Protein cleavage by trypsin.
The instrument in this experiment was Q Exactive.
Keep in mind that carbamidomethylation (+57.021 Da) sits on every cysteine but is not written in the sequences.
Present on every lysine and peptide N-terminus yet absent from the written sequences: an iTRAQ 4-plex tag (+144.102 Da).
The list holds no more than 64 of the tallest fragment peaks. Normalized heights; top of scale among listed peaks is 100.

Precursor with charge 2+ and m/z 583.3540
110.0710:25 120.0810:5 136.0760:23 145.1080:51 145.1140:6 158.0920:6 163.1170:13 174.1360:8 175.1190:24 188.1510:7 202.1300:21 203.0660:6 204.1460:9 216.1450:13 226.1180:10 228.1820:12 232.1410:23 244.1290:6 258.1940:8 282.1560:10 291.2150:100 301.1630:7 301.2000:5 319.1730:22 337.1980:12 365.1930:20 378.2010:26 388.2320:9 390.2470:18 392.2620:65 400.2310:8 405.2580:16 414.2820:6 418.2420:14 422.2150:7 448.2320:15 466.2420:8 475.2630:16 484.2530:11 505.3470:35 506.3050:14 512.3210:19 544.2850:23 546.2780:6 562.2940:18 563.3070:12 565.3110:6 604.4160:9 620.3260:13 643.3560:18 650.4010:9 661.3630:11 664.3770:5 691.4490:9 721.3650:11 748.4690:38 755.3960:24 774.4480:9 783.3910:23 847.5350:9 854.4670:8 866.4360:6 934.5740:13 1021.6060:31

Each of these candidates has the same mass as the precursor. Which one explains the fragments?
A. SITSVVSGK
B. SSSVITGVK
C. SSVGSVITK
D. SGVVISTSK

Answer: C

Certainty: 99%
Interpreted peaks: 291.2150: y1, 392.2620: y2, 145.1080: whole tag, 748.4690: y6, 505.3470: y3, 544.2850: b5-H2O, 232.1410: b1, 319.1730: b2, 562.2940: b5, 390.2470: a3, 643.3560: b6-H2O, 475.2630: b4, 418.2420: b3, 934.5740: y8, 661.3630: b6, 226.1180: internal-SVG-H2O, 691.4490: y5, 847.5350: y7, 604.4160: y4, 204.1460: a1, 774.4480: b7, 400.2310: b3-H2O, 301.1630: b2-H2O, 244.1290: internal-SVG